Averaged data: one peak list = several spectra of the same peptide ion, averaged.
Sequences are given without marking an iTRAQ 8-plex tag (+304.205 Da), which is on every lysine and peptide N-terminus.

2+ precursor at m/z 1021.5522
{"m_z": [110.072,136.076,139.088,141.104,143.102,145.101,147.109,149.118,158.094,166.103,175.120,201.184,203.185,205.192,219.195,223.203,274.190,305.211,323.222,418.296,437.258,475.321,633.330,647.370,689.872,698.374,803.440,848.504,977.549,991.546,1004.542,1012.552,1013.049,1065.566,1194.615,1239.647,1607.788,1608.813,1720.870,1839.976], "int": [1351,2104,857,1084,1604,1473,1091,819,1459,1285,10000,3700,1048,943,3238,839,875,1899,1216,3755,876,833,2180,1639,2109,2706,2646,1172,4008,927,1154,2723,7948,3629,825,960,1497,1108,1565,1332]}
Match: IGGDRFDEAIINYVR
Assignment confidence: firm, 99%
PTMs: only the fixed ones
Monoisotopic mass: 2041.0899 Da
From protein: Cell shape-determining protein MreB (mreB, P0A9X4)
Location: 189-203
Taxon: Escherichia coli
Order not fixed by the main ion series: G3-D4, F6-D7, I11-N12
Fragment assignments:
m/z 175.120: y1+ +R
m/z 274.190: y2+ +V
m/z 437.258: y3+ +Y
m/z 848.504: y7+
m/z 977.549: y8+ +E
m/z 1239.647: y10+ +FD
m/z 698.374: y11++ +R
m/z 418.296: b1+ +I
m/z 475.321: b2+ +G
m/z 647.370: b4+ +GD
m/z 1065.566: b7+ +RFD
m/z 1194.615: b8+ +E
m/z 633.330: b9++ +A
m/z 689.872: b10++ +I
m/z 803.440: b12++ +IN
m/z 158.094: y1-NH3+
m/z 1607.788: y14-NH3+
m/z 1012.552: p-H2O++
m/z 1013.049: p-NH3++
m/z 136.076: immonium Y
m/z 305.211: cleaved tag
m/z 1608.813: y14-NH3+ iso1

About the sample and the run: This one is from Escherichia coli. Fragmentation by HCD.